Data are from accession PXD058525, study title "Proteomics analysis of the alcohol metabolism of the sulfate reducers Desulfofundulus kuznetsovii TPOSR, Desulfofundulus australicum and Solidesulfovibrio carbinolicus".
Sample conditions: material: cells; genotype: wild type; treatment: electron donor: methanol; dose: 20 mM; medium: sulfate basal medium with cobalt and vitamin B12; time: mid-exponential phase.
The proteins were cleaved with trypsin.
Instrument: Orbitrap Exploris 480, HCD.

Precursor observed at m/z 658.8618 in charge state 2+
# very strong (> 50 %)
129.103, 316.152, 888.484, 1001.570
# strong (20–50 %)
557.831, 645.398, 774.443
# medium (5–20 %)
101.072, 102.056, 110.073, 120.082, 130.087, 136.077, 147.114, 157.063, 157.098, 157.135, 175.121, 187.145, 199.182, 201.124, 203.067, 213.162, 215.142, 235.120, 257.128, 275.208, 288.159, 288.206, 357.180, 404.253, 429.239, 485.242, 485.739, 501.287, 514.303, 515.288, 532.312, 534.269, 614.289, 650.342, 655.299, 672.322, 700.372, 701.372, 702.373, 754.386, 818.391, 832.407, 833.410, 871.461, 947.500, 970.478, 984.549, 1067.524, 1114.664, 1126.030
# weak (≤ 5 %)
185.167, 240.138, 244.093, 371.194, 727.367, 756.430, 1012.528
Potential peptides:
  SDILNEIQEKK [near certain, 99%]
Modifications: none | Elemental formula: C56H97N15O21 | Calculated mass: 1315.6983 Da | Precursor error: +8.1 ppm | Matched intensity: 66% | Cleavages seen: 9 of 10 | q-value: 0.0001 | Source protein: ATP synthase subunit alpha (atpA, A0A4P6HP40) | Location: 469-479 | Measured neutral mass: 1315.709 Da
Ion assignments: y7 (888.48), y1-H2O (129.10), y8 (1001.57), b3 (316.15), y5 (645.40), y9++ (557.83), y6 (774.44), y8++ (501.29), b2 (203.07), y7-NH3 (871.46), y1 (147.11), y4 (532.31), y2 (275.21), y8-NH3 (984.55), y1-NH3 (130.09), b6 (672.32), y3 (404.25), imm(Q) (101.07), a3 (288.16), precursor-NH3++ (650.34), internal-LNE (357.18), y9 (1114.66), y4-NH3 (515.29), b4 (429.24), internal-NEIQ (485.24), imm(E) (102.06), y4-H2O (514.30), b6-NH3 (655.30), y6-H2O (756.43), internal-NE (244.09), internal-EIQ (371.19)